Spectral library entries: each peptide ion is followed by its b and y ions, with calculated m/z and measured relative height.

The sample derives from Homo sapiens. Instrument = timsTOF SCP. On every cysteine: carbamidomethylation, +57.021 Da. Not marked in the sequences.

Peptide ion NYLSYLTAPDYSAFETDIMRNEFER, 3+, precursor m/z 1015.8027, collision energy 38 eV
(278.114, 37.08) (b(2))
(391.198, 68.26) (b(3))
(478.230, 100.00) (b(4))
(641.293, 60.21) (b(5))
(754.377, 53.22) (b(6))
(793.867, 51.07) (y(12)++)
(855.425, 38.18) (b(7))
(926.462, 34.94) (b(8))
(954.433, 59.13) (y(15)++)
(1060.473, 54.83) (y(17)++)
(1095.992, 42.48) (y(18)++)
(1146.516, 42.48) (y(19)++)
(1203.057, 84.42) (y(20)++)
(1284.589, 55.91) (y(21)++)
(1328.105, 67.72) (y(22)++)

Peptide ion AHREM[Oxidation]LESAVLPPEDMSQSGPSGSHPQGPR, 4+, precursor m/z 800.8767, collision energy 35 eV
(442.208, 53.52) (b(7)++)
(485.724, 15.49) (b(8)++)
(521.243, 63.72) (b(9)++)
(538.765, 4.43) (y(11)++)
(570.777, 85.84) (b(10)++)
(627.319, 76.12) (b(11)++)
(641.282, 35.84) (b(5))
(689.827, 38.06) (y(14)++)
(691.363, 21.68) (y(6))
(755.347, 14.16) (y(15)++)
(778.395, 27.00) (y(7))
(835.417, 49.56) (y(8))
(925.908, 44.24) (y(18)++)
(970.441, 20.35) (b(8))
(974.434, 100.00) (y(19)++)
(1019.472, 22.57) (b(18)++)
(1019.502, 15.93) (y(10))
(1041.478, 23.89) (b(9))
(1080.511, 37.16) (y(21)++)
(1140.547, 35.40) (b(10))
(1253.631, 38.94) (b(11))

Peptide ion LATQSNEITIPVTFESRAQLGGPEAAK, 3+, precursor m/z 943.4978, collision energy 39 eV
(414.235, 49.66) (b(4))
(471.256, 59.08) (y(10)++)
(501.267, 25.51) (b(5))
(615.310, 61.08) (b(6))
(744.352, 34.23) (b(7))
(781.402, 68.46) (y(15)++)
(857.436, 42.29) (b(8))
(879.463, 82.57) (y(17)++)
(936.005, 81.20) (y(18)++)
(941.505, 20.80) (y(10))
(944.494, 100.00) (b(17)++)
(958.484, 29.54) (b(9))
(986.529, 56.40) (y(19)++)
(1043.071, 80.52) (y(20)++)
(1044.042, 64.45) (b(19)++)
(1164.613, 35.57) (y(22)++)
(1208.129, 38.92) (y(23)++)

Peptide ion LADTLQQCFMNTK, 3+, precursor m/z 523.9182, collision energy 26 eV
(248.160, 56.88) (y(2))
(362.203, 75.15) (y(3))
(401.203, 100.00) (b(4))
(493.244, 73.88) (y(4))
(514.287, 50.98) (b(5))
(728.832, 99.37) (y(12)++)
(930.435, 55.57) (b(8))
(1056.460, 47.07) (y(8))

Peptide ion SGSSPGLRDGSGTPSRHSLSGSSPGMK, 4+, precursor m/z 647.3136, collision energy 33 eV
(232.093, 73.58) (b(3))
(335.175, 44.29) (y(3))
(432.218, 62.16) (y(9)++)
(432.228, 66.41) (y(4))
(519.260, 21.42) (y(5))
(586.283, 63.57) (b(7))
(663.313, 64.99) (y(7))
(714.357, 46.44) (y(14)++)
(750.345, 42.14) (y(8))
(750.363, 27.15) (b(16)++)
(793.391, 59.28) (y(16)++)
(836.907, 36.43) (y(17)++)
(865.418, 100.00) (y(18)++)
(918.951, 13.57) (b(19)++)
(1001.465, 58.59) (b(11))
(1087.520, 16.43) (y(11))